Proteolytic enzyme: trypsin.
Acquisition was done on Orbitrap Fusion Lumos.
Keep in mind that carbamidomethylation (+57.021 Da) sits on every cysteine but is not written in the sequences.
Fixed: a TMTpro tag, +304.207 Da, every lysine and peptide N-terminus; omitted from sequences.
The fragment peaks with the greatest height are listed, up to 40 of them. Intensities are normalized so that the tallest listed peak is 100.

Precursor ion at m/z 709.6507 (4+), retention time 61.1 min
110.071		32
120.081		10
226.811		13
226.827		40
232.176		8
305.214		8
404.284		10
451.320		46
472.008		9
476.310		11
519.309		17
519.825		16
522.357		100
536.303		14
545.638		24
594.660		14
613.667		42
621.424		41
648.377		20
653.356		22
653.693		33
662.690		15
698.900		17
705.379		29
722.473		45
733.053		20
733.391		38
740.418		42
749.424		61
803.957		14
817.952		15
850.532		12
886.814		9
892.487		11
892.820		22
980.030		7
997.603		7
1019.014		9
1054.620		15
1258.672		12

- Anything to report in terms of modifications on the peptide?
  No.

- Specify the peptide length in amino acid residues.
  17 residues.

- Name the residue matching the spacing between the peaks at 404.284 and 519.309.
  The gap equals 115.025 and corresponds to aspartate (D), which has a residue mass of 115.027.

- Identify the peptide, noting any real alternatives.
    VDKSQETTHFGFQTVAK: 99%

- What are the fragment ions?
  y1 451.320
y2 522.357
y3 621.424
y4 722.473
y5 850.532
y6 997.603
y7 1054.620
b1 404.284
b2 519.309
b3 2+ 476.310
b4 2+ 519.825
b6 2+ 648.377
b7 2+ 698.900
b8 2+ 749.424
b9 2+ 817.952
b9 3+ 545.638
b10 3+ 594.660
b11 3+ 613.667
b12 3+ 662.690
b13 3+ 705.379
b8-H2O 2+ 740.418
Imm-H 110.071
Imm-F 120.081
cleaved tag 305.214

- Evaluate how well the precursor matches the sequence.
  Calculated m/z: 709.6510; error: -0.4 ppm.